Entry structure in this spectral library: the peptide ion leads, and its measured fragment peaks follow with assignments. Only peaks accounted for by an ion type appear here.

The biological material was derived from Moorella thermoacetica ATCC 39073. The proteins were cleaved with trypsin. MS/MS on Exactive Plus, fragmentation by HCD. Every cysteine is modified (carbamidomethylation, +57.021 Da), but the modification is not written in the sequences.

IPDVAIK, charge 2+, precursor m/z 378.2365
70.066 (28) Imm-P
72.082 (11) Imm-V
84.081 (14) Imm-K-NH3
86.097 (100) Imm-L/I
88.040 (2) Imm-D
129.102 (14) y1-H2O
130.086 (6) y1-NH3
147.113 (10) y1
183.149 (2) a2
185.092 (1) int. PD-CO
211.144 (1) b2
213.087 (5) int. PD
260.197 (4) y2
286.140 (3) int. DVA
312.155 (7) int. PDV
321.694 (28) y6++
331.234 (4) y3
383.192 (13) int. PDVA
430.302 (6) y4
468.282 (3) a5
496.277 (3) b5
545.329 (6) y5
642.381 (12) y6
Estimated confidence: 99%

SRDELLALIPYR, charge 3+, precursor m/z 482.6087
112.087 (4) Imm-R-NH3
136.076 (38) Imm-Y
157.134 (13) int. LA-CO
158.093 (4) y1-NH3
175.119 (53) y1
185.129 (13) int. LA
218.121 (5) y3++
321.154 (7) y2-NH3
418.207 (14) y3-NH3
435.234 (100) y3
488.209 (23) b4
548.319 (30) y4
601.292 (36) b5
661.404 (27) y5
686.381 (7) a6
714.376 (24) b6
732.442 (26) y6
785.413 (54) b7
870.508 (17) a8
898.494 (34) b8
Estimated confidence: 99%

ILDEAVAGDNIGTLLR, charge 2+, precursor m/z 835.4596
175.119 (10) y1
199.180 (23) a2
201.086 (6) int. EA
227.175 (12) b2
229.118 (8) int. LD
245.076 (14) int. DE
288.202 (4) y2
300.154 (6) int. EAV
316.113 (36) int. DEA
342.201 (16) b3
358.161 (8) int. LDE
401.286 (4) y3
415.181 (14) int. DEAV
429.197 (26) int. LDEA
471.245 (5) b4
502.335 (3) y4
514.286 (5) a5
524.269 (2) b5-H2O
542.279 (10) b5
559.355 (16) y5
641.346 (4) b6
672.438 (5) y6
786.480 (25) y7
901.507 (9) y8
958.529 (67) y9
1012.546 (3) y10-NH3
1029.566 (100) y10
1128.634 (42) y11
1199.672 (21) y12
1328.713 (7) y13
1443.740 (19) y14
Estimated confidence: 99%

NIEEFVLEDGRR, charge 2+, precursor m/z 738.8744
112.087 (9) Imm-R-NH3
120.081 (16) Imm-F
175.119 (77) y1
200.139 (100) a2
228.134 (47) b2
259.092 (11) int. EE
357.177 (25) b3
371.214 (8) y3-NH3
388.241 (81) y3
406.161 (11) int. EEF
485.258 (57) y4-H2O
486.214 (26) b4
496.269 (18) y8++
503.268 (24) y4
560.791 (18) y9++
614.301 (9) y5-H2O
615.283 (13) b5-H2O
625.312 (19) y10++
633.288 (23) b5
727.385 (12) y6-H2O
728.371 (15) y6-NH3
729.871 (16) precursor-H2O++
730.362 (63) precursor-NH3++
732.353 (15) b6
745.393 (10) y6
826.455 (9) y7-H2O
973.521 (11) y8-H2O
974.503 (11) y8-NH3
1102.566 (10) y9-H2O
1231.606 (15) y10-H2O
1232.594 (15) y10-NH3
Estimated confidence: 99%

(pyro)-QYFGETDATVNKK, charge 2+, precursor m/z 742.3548
120.081 (100) Imm-F
129.102 (19) y1-H2O
136.076 (17) Imm-Y
147.113 (10) y1
187.071 (17) int. GE
205.097 (9) int. FG
243.144 (8) int. NK
247.107 (8) a2
275.207 (8) y2
288.118 (8) int. GET
334.140 (17) int. FGE
389.250 (19) y3
422.171 (29) b3
479.193 (15) b4
488.318 (8) y4
531.774 (15) y10++
589.367 (11) y5
605.309 (15) y11++
660.403 (19) y6
775.430 (19) y7
876.477 (37) y8
1062.542 (19) y10
Estimated confidence: 99%